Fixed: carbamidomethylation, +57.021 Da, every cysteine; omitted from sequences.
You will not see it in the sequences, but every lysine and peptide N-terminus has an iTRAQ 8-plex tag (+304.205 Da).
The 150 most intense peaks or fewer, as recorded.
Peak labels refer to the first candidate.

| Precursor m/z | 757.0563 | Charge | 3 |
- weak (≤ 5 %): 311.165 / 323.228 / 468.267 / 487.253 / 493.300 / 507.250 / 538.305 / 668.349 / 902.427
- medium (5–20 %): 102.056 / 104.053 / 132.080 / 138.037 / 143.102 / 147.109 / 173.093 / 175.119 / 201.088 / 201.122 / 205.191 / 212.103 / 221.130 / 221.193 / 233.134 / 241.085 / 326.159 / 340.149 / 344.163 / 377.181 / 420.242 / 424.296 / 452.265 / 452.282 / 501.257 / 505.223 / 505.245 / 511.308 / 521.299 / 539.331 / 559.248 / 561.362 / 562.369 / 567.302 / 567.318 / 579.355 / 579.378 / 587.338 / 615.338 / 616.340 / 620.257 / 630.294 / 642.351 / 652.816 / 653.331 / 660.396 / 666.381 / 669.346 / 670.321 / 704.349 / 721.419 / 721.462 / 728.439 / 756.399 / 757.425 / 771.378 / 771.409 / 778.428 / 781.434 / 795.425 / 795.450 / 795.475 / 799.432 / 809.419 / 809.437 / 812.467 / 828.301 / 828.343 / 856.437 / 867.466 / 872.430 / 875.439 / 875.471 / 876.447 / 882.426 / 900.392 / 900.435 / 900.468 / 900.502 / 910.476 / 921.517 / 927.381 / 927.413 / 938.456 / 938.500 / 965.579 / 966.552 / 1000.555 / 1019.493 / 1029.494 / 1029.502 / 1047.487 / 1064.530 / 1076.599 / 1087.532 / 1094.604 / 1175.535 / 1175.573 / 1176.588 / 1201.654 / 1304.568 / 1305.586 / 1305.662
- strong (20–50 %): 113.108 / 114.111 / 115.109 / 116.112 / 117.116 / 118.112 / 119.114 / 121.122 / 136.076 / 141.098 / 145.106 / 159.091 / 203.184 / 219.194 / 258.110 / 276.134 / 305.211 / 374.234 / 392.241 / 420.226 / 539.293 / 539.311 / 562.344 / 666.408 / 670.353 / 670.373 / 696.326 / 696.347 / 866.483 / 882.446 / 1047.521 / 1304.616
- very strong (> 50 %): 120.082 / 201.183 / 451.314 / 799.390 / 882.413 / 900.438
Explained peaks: 102.056 [immonium E], 104.053 [immonium M], 113.108 [reporter], 114.111 [reporter], 115.109 [reporter], 116.112 [reporter], 117.116 [reporter], 118.112 [reporter], 119.114 [reporter], 121.122 [reporter], 305.211 [cleaved tag], 377.181 [internal TFQ], 392.241 [b1], 451.314 [y1], 511.308 [a2], 521.299 [b2-H2O], 539.293 [y7-NH3++], 539.311 [b2], 561.362 [y2-H2O], 562.344 [y2-NH3], 579.378 [y2], 642.351 [a3], 666.408 [y3], 670.353 [b3], 778.428 [y4-NH3], 795.450 [y4], 799.390 [b4], 866.483 [y5], 882.426 [b5-H2O], 900.438 [b5], 1029.502 [b6-H2O], 1047.521 [b6], 1076.599 [y7-H2O], 1094.604 [y7], 1175.573 [b7], 1304.616 [b8]
Possible peptides:
  SFMETFQEVAESQK (near certain)
Calculated monoisotopic mass: 2268.1558 Da
Precursor mass error: -3.8 ppm
Intensity explained: 42%

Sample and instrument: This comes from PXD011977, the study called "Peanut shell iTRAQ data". Sample source (organism): Arachis hypogaea. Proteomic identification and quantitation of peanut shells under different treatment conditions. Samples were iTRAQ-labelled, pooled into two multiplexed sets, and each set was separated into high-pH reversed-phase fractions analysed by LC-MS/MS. Experimental condition: run type: fraction series; material: shell; extract: high-pH reversed-phase peptide fraction; itraq channels: mixed treatment conditions. Enzyme: trypsin. Mass spectrometer: TripleTOF 5600.